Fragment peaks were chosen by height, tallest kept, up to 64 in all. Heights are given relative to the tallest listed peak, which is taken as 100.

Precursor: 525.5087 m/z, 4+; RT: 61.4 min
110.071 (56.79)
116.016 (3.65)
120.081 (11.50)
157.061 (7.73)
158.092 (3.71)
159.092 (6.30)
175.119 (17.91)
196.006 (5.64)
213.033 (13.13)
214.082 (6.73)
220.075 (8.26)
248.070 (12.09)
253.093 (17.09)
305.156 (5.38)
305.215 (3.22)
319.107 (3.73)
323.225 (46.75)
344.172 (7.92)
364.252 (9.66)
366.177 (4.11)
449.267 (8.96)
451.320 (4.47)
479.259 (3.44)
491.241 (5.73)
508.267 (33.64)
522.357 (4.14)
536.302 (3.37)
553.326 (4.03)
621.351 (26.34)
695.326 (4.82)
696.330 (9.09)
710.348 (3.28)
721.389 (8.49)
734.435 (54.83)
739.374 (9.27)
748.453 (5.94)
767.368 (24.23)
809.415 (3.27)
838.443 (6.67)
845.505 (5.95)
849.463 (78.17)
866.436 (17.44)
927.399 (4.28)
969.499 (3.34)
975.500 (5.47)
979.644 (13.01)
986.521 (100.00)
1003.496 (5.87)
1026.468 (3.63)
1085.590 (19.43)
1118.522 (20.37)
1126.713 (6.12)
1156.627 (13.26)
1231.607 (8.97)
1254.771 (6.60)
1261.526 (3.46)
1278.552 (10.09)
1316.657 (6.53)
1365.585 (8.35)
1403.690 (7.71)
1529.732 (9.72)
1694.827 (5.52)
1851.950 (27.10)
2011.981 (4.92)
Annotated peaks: 175.12 (y1) | 508.27 (y3) | 621.35 (y4) | 734.44 (y5) | 849.46 (y6) | 986.52 (y7) | 1085.59 (y8) | 1156.63 (y9) | 1316.66 (y10) | 1403.69 (y11) | 696.33 (b4) | 1365.59 (b10) | 158.09 (y1-NH3) | 344.17 (y2-NH3) | 491.24 (y3-NH3) | 969.50 (y7-NH3) | 1529.73 (y13-H2O) | 364.25 (a1) | 220.08 (internal SC[Carbamidomethyl]-CO) | 248.07 (internal SC[Carbamidomethyl]) | 253.09 (internal HD) | 319.11 (internal SC[Carbamidomethyl]A) | 366.18 (internal HDL) | 479.26 (internal HDLI) | 110.07 (H immonium) | 120.08 (F immonium) | 159.09 (W immonium) | 305.22 (tag ion)
Peptide call: [TMTpro]-SC[Carbamidomethyl]GSSC[Carbamidomethyl]AVHDLIFWR
Match probability: 0.99
PTMs: a TMTpro tag on the N-terminus, carbamidomethylation on C2 and carbamidomethylation on C6; Elemental formula: C85[13C]7H140N24[15N]2O26S2; Monoisotopic mass: 2098.0049 Da; Bond coverage: 10 of 14; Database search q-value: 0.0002; Observed mass: 2098.006 Da

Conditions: Species: Rattus norvegicus. Experimental condition: material: hippocampus; time: young adult (8 weeks old at start); tmt mix: ethanol gavage and water gavage rats; fraction: 10. Digestion enzyme: trypsin. Source instrument: Q Exactive HF.